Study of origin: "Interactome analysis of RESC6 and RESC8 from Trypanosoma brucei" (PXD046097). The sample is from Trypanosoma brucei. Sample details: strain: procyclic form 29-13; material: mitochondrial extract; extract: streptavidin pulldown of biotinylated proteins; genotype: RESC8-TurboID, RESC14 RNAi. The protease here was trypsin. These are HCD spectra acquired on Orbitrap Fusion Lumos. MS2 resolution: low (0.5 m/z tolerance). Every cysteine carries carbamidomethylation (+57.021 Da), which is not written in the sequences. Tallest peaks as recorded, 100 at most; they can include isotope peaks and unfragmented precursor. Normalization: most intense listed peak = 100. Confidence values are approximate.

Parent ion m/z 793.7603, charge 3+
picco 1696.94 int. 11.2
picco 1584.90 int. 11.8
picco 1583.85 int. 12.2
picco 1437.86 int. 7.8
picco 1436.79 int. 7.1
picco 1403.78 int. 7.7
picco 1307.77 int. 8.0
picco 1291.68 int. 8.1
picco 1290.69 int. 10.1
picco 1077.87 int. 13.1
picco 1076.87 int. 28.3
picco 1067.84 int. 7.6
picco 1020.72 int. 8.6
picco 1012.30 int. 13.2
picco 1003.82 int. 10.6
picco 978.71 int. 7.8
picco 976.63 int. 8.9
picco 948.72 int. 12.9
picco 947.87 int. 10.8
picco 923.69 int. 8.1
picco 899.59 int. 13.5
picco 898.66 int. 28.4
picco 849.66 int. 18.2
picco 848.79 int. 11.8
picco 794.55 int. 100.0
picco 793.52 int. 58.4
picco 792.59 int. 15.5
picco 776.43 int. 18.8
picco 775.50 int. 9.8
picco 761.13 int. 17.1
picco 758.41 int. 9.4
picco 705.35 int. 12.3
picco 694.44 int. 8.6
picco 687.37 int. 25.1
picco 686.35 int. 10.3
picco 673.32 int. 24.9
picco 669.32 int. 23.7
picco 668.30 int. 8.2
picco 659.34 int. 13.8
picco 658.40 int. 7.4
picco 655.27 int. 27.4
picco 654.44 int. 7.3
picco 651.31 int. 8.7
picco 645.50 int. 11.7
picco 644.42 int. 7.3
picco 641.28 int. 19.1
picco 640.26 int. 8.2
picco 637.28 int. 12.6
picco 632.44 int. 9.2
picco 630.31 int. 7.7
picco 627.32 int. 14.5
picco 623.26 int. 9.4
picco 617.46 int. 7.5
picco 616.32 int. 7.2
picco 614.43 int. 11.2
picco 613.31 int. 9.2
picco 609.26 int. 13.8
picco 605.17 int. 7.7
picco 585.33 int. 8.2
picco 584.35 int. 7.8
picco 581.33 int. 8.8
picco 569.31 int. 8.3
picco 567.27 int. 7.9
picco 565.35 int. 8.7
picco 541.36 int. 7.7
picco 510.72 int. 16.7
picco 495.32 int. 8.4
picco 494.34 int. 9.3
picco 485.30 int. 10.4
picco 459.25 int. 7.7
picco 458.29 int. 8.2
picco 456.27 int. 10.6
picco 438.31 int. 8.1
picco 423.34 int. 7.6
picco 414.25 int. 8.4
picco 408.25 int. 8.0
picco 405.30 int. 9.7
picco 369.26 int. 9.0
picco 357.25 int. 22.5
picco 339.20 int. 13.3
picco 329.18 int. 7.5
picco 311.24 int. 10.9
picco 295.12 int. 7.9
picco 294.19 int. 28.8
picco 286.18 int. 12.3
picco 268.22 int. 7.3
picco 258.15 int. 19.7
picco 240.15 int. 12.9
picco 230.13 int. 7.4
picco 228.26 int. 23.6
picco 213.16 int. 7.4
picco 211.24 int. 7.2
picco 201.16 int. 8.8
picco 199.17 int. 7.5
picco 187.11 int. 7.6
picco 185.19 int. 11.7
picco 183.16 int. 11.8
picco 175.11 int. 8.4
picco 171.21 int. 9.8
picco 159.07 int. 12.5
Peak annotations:
294.19 → y2 +FK
423.34 → y3 +E
494.34 → y4 +A
565.35 → y5 +A
694.44 → y6 +E
978.71 → y8 +RQ
1307.77 → y11 +ESL
654.44 → y11 2+
1436.79 → y12 +E
1583.85 → y13 +F
1696.94 → y14 +L
848.79 → y14 2+
898.66 → y15 2+ +V
947.87 → y16 2+ +V
632.44 → y16 3+
1012.30 → y17 2+ +Q
1076.87 → y18 2+ +E
761.13 → y19 3+ +K
228.26 → b2 +VK
357.25 → b3 +E
485.30 → b4 +Q
584.35 → b5 +V
211.24 → b2-NH3
567.27 → b5-NH3
329.18 → a3
1437.86 → y12 isotope
1584.90 → y13 isotope
Suggested sequence: VKEQVVLFEESLRQEAAEFK
Est. probability: 99%
Modified residues: none; Intensity explained: 26%; Bond coverage: 15 of 19; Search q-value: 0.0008; Source protein: Dynein heavy chain, putative (Tb11.02.0760, Q386I6); Protein positions: 1257-1276; Precursor neutral mass: 2378.259 Da; Residues whose order the peaks leave open: E10-L12, R13-Q14, F19-K20